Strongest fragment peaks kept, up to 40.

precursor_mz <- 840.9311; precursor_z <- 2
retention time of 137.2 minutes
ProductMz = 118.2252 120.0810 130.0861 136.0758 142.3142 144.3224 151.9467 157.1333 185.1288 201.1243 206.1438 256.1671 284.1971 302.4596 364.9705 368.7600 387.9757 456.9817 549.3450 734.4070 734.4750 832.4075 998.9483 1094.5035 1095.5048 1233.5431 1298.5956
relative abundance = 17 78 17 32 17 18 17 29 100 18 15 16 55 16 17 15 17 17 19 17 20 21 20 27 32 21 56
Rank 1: IAVVGFFDDLEGEAAK (90%)
Calculated monoisotopic mass: 1679.8407 Da | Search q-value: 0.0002 | Protein match: Protein disulfide-isomerase (LOC115582785, A0A671XF93) | Protein's organism: Sparus aurata | Order not shown by the fragments: I1-A2, G5-F6, F7-D8, D9-K16
Fragment matches: immonium F = 120.0810, y1-NH3 = 130.0861, a2 = 157.1333, b2 = 185.1288, y2-NH3 = 201.1243, int VVG = 256.1671, b3 = 284.1971, y8 = 832.4075, y10 = 1094.5035, y10 iso1 = 1095.5048, y12 = 1298.5956

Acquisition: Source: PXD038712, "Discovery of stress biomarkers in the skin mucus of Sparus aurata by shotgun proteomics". Taxonomy: Sparus aurata. Skin mucus diluted, solubilised with DTT/EDTA buffer, cleaned up with a 2D clean-up kit, SP3 preparation, trypsin/LysC digestion; nanoLC C18 (50 cm) on Q Exactive, positive DDA top-10 HCD. Sample details: material: skin mucus; treatment: hypoxia. Peptides were produced with trypsin as the protease. Instrument of acquisition: Q Exactive.